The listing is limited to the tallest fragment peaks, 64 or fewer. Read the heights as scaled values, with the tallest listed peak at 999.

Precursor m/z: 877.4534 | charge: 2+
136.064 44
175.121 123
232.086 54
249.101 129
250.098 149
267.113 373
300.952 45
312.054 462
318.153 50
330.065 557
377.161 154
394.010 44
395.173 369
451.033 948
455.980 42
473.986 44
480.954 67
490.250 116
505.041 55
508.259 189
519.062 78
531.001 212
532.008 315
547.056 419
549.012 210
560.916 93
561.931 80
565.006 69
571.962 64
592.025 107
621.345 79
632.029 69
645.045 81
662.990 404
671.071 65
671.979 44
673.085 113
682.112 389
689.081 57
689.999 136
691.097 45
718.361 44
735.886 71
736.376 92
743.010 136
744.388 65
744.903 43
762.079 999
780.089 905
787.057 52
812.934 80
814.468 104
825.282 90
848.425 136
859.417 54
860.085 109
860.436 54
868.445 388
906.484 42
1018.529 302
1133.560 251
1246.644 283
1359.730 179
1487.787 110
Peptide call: EHQIIDGLGEEETKR
How sure: very high
PTMs: none
Calculated monoisotopic mass: 1752.8642 Da
Bonds covered: 8 of 14
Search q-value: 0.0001
Protein: Polyribonucleotide nucleotidyltransferase (pnp, A0A1D2KHP7)
Position in protein: 365-379
Species: Brochothrix thermosphacta
Precursor neutral mass: 1752.892 Da
Identified fragments:
  868.45 prec-H2O++
  267.11 b2
  395.17 b3
  1018.53 y9
  1246.64 y11
  1133.56 y10
  508.26 b4
  1359.73 y12
  377.16 b3-H2O
  848.43 y7
  249.10 b2-H2O
  175.12 y1
  490.25 b4-H2O
  1487.79 y13
  736.38 b6
  812.93 y14++
  621.35 b5
  735.89 y13-NH3++
  718.36 b6-H2O
  906.48 b8

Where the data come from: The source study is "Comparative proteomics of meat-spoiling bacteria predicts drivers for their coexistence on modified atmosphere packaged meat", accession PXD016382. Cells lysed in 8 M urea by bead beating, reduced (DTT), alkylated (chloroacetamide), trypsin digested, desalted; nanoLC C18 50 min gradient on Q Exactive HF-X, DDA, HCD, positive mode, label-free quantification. Experimental condition: material: bacterial cells; medium: meat simulation medium; time: exponential growth phase. Proteins were subjected to digestion with trypsin. Fragment spectra were generated by HCD and measured on Q Exactive HF-X.